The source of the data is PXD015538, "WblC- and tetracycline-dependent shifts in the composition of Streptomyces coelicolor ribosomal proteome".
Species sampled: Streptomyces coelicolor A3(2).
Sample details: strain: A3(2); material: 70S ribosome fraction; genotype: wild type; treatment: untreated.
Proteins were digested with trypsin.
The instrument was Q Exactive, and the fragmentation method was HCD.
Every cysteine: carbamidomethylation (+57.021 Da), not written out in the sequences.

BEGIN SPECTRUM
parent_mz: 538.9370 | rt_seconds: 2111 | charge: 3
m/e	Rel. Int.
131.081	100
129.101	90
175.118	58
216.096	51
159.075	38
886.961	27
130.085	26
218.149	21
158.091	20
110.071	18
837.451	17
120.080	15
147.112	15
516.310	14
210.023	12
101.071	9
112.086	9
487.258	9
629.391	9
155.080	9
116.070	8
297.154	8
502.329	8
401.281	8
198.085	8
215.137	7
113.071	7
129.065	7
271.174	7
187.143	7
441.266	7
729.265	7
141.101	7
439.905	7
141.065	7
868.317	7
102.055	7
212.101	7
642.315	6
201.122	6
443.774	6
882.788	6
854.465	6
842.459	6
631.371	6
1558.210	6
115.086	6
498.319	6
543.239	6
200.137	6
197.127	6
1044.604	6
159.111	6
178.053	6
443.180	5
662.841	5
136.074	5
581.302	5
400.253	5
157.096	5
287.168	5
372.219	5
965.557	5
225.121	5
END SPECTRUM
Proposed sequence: [Gln->pyro-Glu]-QADRCDRVEITLR
Assignment confidence: confident
Next best: -
Calculated mass: 1613.7944 Da
Mass error: -3.2 ppm
Backbone bonds with an ion: 7 of 12
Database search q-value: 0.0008
Protein match: Ribosome hibernation promoting factor (hpf, Q9KYX2)
Species: Streptomyces coelicolor
Fragment assignments: imm Q = 101.071, imm E = 102.055, imm R-NH3 = 112.086, a2 = 155.080, y1-NH3 = 158.091, y1 = 175.118, y2-NH3 = 271.174, y3-NH3 = 372.219, y10^3 = 439.905, b7^2 = 443.180, y7^2 = 443.774, y4 = 502.329, y9^2 = 581.302, y5 = 631.371, b6 = 729.265